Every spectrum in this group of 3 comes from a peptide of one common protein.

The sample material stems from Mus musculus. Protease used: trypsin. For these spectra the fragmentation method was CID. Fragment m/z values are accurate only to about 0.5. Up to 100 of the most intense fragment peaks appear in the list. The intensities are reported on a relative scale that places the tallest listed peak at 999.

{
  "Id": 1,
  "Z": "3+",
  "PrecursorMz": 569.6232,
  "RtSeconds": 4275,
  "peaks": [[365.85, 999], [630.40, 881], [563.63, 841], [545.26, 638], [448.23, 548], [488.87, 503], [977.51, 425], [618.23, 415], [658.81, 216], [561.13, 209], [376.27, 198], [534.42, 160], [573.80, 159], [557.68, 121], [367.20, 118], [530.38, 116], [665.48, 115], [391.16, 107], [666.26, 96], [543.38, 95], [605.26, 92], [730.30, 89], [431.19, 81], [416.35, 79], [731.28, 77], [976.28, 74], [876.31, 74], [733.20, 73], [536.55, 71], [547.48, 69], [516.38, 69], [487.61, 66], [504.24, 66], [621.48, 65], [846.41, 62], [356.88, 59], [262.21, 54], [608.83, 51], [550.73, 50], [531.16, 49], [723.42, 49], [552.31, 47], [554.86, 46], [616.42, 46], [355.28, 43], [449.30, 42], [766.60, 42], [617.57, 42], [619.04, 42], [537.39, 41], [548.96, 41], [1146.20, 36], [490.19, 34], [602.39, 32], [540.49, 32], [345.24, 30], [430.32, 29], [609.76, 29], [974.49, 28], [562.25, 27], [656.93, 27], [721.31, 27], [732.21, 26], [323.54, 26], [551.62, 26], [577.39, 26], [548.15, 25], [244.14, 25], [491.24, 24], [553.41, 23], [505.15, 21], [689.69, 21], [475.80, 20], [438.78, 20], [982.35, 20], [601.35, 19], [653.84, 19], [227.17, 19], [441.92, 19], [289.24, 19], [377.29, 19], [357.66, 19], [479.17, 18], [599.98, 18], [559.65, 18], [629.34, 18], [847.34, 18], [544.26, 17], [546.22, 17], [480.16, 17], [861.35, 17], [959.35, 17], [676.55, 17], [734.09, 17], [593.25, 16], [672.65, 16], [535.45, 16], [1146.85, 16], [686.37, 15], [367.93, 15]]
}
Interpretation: (+229.16)-DPYQQDLGIGESR - firm
Labelled peaks:
y2-H2O 244.14
y2 262.21
b1 345.24
y7++ 365.85
b4++ 367.20
y3 391.16
y4-NH3 or b5++ 431.19
y4 448.23
y4 M+1 449.30
b6++ 488.87
b7++ 545.26
y5 561.13
y5 M+1 562.25
parent-H2O+++ 563.63
b8++ 573.80
b3 605.26
y6 618.23
y6 M+1 619.04
b9++ 630.40
b10++ 658.81
b11++ 723.42
y8 846.41
y8 M+1 847.34
y9 974.49

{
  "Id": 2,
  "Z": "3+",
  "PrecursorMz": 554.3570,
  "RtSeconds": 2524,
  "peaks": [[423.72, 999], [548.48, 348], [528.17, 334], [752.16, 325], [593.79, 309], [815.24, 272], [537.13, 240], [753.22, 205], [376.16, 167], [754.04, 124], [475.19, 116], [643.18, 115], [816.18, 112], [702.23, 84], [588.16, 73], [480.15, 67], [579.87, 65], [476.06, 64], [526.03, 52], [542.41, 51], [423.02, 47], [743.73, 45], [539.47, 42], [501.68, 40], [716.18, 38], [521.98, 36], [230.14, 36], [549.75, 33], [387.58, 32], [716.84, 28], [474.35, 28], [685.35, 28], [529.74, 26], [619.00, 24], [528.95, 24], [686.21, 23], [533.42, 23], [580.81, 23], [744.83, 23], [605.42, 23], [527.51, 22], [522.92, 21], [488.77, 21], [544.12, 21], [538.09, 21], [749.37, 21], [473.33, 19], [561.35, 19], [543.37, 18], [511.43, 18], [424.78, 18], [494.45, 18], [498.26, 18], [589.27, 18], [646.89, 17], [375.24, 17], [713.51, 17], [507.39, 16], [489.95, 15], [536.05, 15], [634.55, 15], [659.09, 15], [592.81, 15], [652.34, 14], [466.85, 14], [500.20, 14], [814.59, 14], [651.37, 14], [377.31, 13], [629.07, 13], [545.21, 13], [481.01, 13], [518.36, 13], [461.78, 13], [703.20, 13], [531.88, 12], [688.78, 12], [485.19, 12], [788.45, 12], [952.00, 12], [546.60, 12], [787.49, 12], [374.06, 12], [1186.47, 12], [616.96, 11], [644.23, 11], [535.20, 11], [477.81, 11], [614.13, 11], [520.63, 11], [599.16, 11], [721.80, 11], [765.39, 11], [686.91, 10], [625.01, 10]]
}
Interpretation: (+229.16)-SK(+229.16)GDINLVK(+229.16) - firm
Labelled peaks:
y1 376.16
y1 M+1 377.31
b4++ 423.72
y2 475.19
b5++ 480.15
b6-H2O++ 528.17
b6++ 537.13
parent-H2O+++ 548.48
y3 588.16
y3 M+1 589.27
b7++ 593.79
b8++ 643.18
y4 702.23
y4 M+1 703.20
y5 815.24
y5 M+1 816.18

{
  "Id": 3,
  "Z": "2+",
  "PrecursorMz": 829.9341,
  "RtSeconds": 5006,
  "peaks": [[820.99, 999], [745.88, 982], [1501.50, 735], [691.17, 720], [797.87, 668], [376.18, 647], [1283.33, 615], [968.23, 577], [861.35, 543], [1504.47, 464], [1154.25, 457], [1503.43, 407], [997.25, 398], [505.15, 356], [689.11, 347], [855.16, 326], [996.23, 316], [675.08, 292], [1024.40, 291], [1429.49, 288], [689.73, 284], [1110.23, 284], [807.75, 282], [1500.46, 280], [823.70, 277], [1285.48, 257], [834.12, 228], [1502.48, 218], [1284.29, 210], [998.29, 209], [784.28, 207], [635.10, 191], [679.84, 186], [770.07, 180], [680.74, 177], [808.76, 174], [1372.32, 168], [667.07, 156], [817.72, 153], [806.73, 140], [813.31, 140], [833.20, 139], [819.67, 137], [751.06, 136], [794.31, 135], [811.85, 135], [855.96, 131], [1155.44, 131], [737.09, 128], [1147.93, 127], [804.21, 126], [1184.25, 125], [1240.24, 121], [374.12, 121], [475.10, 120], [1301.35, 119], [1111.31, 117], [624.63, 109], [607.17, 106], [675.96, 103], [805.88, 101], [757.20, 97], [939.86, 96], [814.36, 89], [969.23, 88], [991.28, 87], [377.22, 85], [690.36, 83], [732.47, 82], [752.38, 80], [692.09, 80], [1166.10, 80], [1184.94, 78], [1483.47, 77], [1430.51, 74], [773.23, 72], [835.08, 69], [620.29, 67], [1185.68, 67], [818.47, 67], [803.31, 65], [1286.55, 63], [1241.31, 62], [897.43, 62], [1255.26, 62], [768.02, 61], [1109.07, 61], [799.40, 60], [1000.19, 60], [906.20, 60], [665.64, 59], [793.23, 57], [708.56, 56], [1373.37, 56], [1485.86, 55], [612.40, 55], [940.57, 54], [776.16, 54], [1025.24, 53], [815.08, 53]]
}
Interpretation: (+229.16)-GSTC(+57.02)YGLWEK(+229.16) - firm
Labelled peaks:
b2 374.12
y1 376.18
y1 M+1 377.22
b3 475.10
y2 505.15
a4 607.17
b4 635.10
y3 691.17
y3 M+1 692.09
y4 804.21
parent-H2O++ 820.99
b6 855.16
b6 M+1 855.96
y5 861.35
b7 968.23
b7 M+1 969.23
y6 1024.40
y6 M+1 1025.24
b8 1154.25
b8 M+1 1155.44
y7 1184.25
b9 1283.33
b9 M+1 1284.29
y8 1285.48
y8 M+1 1286.55

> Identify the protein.
Bone morphogenetic protein receptor type-2 (Bmpr2, O35607).

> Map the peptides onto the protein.
DPYQQDLGIGESR (38-50), GSTCYGLWEK (63-72), SKGDINLVK (73-81).

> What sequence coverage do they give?
Of 1038 residues, they cover 32 (3%).